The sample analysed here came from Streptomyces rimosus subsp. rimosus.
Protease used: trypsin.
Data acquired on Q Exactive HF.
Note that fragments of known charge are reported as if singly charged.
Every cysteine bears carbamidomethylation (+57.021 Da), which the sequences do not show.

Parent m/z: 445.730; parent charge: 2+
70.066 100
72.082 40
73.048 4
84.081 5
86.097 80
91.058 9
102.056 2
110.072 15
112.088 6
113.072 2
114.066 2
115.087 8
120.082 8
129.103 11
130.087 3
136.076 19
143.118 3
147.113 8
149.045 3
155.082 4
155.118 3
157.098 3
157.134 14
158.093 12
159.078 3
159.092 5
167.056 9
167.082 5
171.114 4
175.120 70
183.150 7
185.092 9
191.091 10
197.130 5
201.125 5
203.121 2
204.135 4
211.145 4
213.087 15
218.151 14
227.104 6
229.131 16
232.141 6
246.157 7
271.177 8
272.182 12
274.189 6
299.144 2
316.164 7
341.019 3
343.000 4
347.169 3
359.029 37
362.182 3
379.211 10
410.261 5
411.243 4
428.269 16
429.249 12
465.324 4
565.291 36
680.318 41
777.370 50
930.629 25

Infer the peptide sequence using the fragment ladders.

The uncharged mass of the precursor at m/z 445.730 (2+) is 889.445 Da.

From the C-terminus, the y series, with water plus one proton (19.018) as its origin:
y1 175.120: +156.102 = R
y2 232.141: +57.021 = G
y3 379.211: +147.070 = F
y4 565.291: +186.080 = W
y5 680.318: +115.027 = D
y6 777.370: +97.052 = P
Delta mass, final y ion to intact peptide (MH+): 113.08 = L/I

The peptide assignment is LPDWFGR, for which the calculated mass is 889.445 Da. The steps do not tell L from I, so the letters chosen there are not shown by the ladders.

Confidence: near certain, 99%
Peaks accounted for: y1 = 175.120, y2 = 232.141, y3 = 379.211, y4 = 565.291, y5 = 680.318, y6 = 777.370, b2 = 211.145, y1-NH3 = 158.093, y3-NH3 = 362.182, a2 = 183.150, internal-PD-CO = 185.092, internal-PD = 213.087, P immonium = 70.066, L/I immonium = 86.097, R-NH3 immonium = 112.088, F immonium = 120.082, W immonium = 159.092